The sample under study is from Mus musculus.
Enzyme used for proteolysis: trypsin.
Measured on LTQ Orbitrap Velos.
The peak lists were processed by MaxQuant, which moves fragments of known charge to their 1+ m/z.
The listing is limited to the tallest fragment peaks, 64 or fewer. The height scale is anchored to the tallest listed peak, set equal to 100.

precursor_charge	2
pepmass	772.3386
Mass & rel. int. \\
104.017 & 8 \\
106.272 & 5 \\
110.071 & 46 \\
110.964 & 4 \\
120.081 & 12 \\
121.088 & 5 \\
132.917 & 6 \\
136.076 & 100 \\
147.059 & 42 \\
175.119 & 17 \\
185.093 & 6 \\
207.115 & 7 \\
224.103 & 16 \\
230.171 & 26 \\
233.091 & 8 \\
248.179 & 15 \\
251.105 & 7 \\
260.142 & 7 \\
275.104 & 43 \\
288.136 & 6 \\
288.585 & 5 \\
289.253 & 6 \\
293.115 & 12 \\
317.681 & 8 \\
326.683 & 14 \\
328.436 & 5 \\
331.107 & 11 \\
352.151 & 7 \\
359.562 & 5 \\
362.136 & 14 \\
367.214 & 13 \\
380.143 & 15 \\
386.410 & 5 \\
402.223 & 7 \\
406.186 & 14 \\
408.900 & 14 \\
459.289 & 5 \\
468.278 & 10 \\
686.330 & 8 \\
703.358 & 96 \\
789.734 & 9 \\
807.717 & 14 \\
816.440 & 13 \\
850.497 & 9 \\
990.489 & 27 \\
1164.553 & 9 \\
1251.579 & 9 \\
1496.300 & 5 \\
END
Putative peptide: [Acetyl]-SYSC[Propionamide]C[Propionamide]LPSLGC[Propionamide]R
Est. probability: 99%
Other candidates: n/a
Mods: acetylation on the N-terminus, propionamide on C4, propionamide on C5 and propionamide on C11; Formula: C63H102N18O21S3; Theoretical neutral mass: 1542.6629 Da; Mass error: -0.2 ppm; Matched intensity: 55%; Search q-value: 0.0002; Observed mass: 1542.663 Da
Matched peaks:
- 175.119: y1 +R
- 406.186: y3 +GC[Propionamide]
- 703.358: y6 +PSL
- 816.440: y7 +L
- 990.489: y8 +C[Propionamide]
- 1164.553: y9 +C[Propionamide]
- 1251.579: y10 +S
- 293.115: b2 +[Acetyl]-SY
- 380.143: b3 +S
- 686.330: y6-NH3
- 275.104: b2-H2O
- 362.136: b3-H2O
- 352.151: a3
- 185.093: int. PS
- 233.091: int. YS-H2O
- 251.105: int. YS
- 260.142: int. C[Propionamide]L-CO
- 288.136: int. C[Propionamide]L
- 136.076: immonium Y